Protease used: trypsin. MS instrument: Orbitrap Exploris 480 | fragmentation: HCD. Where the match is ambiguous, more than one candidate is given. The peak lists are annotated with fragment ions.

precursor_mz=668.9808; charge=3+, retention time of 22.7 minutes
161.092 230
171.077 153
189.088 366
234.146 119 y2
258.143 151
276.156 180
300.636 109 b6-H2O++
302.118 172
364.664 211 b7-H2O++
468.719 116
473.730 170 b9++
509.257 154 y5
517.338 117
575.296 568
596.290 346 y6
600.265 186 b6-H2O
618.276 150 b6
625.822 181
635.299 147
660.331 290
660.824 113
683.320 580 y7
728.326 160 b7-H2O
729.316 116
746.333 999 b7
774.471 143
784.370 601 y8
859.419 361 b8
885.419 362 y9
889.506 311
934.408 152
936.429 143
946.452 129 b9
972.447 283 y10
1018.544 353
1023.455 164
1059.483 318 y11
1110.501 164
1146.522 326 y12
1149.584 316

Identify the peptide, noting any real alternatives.
KTDDGTQISSSTTSSSSTSK
Chance of being right: 0.99
Other candidates: none
Apparently also in the isolation window: STMEDEKLKEK (2+), giving b2 = 189.088 | y2 = 276.156 | y4 = 517.338 | y6 = 774.471 | y7 = 889.506 | y8 = 1018.544 | y9 = 1149.584